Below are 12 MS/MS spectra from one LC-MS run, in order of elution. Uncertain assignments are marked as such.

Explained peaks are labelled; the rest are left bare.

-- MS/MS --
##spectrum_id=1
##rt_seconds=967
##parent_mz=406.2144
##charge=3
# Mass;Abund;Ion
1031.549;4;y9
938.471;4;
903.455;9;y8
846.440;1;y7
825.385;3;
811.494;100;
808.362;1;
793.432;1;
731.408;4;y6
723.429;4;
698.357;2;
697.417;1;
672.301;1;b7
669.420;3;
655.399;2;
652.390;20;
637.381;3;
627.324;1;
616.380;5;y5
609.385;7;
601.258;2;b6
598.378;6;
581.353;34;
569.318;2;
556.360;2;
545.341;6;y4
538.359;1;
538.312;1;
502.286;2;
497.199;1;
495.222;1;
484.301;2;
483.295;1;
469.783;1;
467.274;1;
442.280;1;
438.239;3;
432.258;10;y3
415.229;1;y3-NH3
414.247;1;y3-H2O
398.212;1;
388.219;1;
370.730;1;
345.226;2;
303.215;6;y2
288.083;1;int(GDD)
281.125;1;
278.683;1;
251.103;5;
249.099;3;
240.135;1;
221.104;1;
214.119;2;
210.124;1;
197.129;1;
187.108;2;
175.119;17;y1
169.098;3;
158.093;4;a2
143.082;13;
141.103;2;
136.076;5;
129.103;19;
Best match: NAKGDDALEKR, probability 99%
Calculated mass: 1215.6208 Da
Taxon: Homo sapiens
Precursor neutral mass: 1215.621 Da

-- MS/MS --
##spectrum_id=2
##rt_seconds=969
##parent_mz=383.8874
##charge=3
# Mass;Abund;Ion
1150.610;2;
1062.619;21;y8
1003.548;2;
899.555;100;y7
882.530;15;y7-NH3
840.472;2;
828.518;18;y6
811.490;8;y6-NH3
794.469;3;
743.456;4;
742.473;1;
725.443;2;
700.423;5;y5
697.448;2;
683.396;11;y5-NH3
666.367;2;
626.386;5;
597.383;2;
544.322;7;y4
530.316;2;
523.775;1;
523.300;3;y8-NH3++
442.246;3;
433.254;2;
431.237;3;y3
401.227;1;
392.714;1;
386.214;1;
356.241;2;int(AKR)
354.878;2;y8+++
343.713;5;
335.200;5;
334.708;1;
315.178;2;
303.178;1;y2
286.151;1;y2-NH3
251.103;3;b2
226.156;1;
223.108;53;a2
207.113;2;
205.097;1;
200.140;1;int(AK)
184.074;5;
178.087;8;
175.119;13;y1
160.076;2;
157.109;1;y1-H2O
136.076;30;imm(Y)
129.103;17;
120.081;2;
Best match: SYAKRIQQR, probability 99%
Calculated mass: 1148.6414 Da
Taxon: Homo sapiens
Precursor neutral mass: 1148.640 Da

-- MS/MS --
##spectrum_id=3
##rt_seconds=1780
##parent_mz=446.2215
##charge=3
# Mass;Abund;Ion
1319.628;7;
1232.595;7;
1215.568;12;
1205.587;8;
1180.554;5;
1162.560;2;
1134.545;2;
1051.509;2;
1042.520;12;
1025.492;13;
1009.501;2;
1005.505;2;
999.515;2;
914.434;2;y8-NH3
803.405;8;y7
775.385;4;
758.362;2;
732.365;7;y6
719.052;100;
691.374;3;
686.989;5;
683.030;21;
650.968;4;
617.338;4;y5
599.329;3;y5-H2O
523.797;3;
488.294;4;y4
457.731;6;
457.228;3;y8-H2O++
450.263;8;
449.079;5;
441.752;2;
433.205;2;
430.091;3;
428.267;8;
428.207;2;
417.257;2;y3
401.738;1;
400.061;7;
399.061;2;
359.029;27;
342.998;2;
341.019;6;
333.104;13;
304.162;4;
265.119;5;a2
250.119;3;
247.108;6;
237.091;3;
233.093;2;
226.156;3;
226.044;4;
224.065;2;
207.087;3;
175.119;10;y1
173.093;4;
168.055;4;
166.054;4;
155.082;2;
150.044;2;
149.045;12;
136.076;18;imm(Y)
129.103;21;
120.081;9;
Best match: EYLQADEANKR, probability 90%
Calculated mass: 1335.6419 Da
Taxon: Homo sapiens
Precursor neutral mass: 1335.643 Da

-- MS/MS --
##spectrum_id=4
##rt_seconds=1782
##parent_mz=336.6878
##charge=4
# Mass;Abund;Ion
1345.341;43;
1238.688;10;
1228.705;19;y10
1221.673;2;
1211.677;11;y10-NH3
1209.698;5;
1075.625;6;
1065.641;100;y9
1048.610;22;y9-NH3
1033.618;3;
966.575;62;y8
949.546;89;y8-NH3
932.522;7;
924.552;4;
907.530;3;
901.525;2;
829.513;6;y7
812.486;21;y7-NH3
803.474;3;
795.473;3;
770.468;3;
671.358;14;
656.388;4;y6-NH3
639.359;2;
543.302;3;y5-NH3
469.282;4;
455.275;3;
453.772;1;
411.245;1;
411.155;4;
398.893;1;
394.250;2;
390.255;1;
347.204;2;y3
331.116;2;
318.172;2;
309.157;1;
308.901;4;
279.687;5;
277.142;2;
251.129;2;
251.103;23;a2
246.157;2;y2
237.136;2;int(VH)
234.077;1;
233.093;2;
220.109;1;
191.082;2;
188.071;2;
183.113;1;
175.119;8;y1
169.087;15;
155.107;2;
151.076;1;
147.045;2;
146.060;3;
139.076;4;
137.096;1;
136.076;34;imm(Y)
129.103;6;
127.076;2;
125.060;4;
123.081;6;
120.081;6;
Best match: DYVHRIGRTAR, probability 99%
Calculated mass: 1342.7218 Da
Taxon: Homo sapiens
Precursor neutral mass: 1342.722 Da

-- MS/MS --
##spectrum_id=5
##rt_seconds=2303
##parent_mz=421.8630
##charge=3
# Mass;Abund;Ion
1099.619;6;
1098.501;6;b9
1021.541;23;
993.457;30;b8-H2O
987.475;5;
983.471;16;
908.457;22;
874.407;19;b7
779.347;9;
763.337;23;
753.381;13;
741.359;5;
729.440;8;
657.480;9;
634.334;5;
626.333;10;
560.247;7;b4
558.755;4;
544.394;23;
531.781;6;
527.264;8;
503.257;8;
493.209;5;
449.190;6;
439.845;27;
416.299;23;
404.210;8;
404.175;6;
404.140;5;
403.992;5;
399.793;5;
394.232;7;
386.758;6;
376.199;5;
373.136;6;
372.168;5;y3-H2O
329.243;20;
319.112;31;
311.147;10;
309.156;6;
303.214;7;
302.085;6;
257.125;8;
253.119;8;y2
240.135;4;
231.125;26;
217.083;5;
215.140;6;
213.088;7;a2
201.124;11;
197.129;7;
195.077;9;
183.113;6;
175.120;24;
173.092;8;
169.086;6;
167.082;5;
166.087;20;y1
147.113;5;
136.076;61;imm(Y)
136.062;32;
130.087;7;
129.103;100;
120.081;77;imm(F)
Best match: [Gln->pyro-Glu]-QEYREGKHSF, probability 99%
Calculated mass: 1262.5680 Da
Precursor neutral mass: 1262.567 Da

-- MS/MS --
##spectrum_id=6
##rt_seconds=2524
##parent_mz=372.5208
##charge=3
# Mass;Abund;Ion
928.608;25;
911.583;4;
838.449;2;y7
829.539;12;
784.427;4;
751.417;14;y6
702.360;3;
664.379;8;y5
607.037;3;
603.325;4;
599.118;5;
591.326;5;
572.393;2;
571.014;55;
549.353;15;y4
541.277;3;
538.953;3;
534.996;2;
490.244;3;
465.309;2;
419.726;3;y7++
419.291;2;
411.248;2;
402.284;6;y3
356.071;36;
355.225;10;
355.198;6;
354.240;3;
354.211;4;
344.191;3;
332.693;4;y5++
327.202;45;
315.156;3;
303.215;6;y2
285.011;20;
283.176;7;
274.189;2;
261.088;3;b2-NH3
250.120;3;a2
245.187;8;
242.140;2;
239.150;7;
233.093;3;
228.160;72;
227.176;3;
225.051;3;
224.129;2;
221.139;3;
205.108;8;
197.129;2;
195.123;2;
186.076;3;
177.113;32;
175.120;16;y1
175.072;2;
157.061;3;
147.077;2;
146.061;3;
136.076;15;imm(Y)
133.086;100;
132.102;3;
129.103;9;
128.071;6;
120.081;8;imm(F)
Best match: NYSSDFVKR, probability 99%
Calculated mass: 1114.5407 Da
Taxon: Homo sapiens
Precursor neutral mass: 1114.541 Da

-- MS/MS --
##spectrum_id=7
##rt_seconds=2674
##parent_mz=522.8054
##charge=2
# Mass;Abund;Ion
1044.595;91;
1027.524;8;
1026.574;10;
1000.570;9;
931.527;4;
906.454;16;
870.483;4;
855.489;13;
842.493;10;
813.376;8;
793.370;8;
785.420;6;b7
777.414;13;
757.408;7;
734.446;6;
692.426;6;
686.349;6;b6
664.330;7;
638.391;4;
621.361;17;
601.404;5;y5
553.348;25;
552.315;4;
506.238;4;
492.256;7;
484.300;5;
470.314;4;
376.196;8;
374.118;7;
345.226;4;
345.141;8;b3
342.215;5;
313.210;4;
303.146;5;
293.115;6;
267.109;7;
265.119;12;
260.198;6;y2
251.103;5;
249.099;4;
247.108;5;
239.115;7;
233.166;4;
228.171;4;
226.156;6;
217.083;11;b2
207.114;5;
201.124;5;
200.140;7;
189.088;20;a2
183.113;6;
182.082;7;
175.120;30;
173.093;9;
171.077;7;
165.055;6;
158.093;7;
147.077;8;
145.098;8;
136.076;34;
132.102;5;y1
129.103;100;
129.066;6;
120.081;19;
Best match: SEQVKNVKL, probability 90%
Calculated mass: 1043.5975 Da
Taxon: Homo sapiens
Precursor neutral mass: 1043.596 Da

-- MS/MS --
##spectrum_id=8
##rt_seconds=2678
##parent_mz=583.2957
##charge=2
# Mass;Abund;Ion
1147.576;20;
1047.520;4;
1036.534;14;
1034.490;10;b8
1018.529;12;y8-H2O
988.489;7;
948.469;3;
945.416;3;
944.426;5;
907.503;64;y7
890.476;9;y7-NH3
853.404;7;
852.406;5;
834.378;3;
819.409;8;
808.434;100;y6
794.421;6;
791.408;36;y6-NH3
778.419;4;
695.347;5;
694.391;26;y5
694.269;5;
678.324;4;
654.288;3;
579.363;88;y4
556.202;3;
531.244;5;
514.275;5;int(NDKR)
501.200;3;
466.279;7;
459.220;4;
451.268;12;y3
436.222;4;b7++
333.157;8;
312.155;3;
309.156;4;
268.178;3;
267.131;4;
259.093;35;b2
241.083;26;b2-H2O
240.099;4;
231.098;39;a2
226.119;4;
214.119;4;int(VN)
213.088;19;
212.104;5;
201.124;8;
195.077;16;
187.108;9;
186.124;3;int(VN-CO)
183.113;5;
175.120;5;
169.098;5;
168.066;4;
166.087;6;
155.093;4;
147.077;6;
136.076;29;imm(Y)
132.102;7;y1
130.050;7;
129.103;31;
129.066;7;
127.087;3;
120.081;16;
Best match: EEVNDKRYL, probability 99%
Calculated mass: 1164.5775 Da
Taxon: Homo sapiens
Precursor neutral mass: 1164.577 Da

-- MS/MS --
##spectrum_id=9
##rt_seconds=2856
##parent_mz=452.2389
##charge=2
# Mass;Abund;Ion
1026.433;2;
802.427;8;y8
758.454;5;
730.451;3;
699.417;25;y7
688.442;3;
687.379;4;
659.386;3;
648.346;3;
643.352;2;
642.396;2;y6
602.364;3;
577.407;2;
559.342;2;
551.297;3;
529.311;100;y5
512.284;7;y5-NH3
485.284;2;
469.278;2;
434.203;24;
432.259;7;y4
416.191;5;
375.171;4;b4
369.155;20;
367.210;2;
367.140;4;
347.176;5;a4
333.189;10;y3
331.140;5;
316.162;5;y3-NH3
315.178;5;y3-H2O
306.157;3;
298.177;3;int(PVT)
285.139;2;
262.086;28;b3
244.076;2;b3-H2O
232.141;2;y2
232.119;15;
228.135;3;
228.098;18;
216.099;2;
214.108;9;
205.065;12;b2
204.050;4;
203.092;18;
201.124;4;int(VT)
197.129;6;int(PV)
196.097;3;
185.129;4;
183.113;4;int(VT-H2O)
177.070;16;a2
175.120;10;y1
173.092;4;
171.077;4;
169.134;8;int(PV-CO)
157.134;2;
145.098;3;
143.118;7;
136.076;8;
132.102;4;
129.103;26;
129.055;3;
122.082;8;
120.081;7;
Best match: TCGLPVTGR, probability 99%
Calculated mass: 902.4644 Da
Taxon: Homo sapiens
Precursor neutral mass: 902.463 Da

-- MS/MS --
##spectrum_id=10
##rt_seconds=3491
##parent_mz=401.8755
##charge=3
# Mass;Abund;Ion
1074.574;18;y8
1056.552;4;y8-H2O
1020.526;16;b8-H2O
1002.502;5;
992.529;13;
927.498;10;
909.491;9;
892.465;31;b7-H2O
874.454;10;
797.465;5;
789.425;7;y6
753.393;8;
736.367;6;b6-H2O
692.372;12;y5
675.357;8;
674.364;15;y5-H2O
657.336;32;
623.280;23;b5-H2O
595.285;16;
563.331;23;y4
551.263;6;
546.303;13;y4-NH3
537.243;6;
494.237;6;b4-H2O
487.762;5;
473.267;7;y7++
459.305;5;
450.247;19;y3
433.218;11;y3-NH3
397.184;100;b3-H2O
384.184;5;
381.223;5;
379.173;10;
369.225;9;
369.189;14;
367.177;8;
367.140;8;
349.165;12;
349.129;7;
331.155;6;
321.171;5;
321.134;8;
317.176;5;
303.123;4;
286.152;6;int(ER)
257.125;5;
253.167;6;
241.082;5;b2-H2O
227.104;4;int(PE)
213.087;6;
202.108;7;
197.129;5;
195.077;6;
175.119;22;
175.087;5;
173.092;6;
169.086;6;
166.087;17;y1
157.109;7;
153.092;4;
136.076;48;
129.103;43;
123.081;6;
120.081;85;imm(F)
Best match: EERPELRQF, probability 99%
Calculated mass: 1202.6044 Da
Taxon: Homo sapiens
Precursor neutral mass: 1202.605 Da

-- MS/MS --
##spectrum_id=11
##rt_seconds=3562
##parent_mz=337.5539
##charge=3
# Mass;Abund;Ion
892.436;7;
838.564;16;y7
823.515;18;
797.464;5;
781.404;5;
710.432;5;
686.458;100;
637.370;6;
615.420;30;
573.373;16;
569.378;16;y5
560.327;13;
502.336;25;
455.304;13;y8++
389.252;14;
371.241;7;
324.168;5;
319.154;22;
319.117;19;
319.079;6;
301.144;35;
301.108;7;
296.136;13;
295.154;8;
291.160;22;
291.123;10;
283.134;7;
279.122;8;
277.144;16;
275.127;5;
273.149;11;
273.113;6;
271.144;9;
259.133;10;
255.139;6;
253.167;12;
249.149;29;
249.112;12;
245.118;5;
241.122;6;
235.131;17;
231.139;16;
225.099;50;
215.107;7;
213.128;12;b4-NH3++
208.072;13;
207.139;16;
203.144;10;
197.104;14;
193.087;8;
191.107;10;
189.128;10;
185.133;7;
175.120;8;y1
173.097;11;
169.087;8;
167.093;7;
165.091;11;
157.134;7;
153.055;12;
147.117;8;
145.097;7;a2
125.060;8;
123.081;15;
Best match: TAIRPIALR, probability 80% / another sequence or form, probability 20%
Precursor neutral mass: 1009.640 Da

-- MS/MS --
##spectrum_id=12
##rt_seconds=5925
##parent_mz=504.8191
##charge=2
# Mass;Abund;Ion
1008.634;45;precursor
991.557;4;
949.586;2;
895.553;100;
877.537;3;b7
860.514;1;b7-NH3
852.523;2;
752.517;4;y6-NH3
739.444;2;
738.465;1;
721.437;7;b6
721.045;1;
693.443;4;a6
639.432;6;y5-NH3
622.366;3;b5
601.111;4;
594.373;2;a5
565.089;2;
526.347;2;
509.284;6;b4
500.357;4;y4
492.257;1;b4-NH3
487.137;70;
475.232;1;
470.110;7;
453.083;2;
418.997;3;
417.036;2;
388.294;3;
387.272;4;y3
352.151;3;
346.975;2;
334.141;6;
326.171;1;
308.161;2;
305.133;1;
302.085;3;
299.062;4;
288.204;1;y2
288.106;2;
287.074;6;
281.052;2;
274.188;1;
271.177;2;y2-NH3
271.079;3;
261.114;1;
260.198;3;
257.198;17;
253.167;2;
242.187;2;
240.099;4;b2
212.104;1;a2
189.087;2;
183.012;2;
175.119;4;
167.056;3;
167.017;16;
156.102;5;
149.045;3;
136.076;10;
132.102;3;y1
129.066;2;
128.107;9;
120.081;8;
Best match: [Gln->pyro-Glu]-QQLRLVRI, probability 90%
Calculated mass: 1007.6240 Da
Precursor neutral mass: 1007.624 Da

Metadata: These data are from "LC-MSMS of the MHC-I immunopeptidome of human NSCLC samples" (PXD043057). The analysed material came from Homo sapiens. Sample conditions: material: lung tumor tissue; clinical group: non-small cell lung carcinoma; extract: MHC class I immunoprecipitation (W6/32), eluted peptides. The samples were not digested with a protease. Acquisition was done on orbitrap.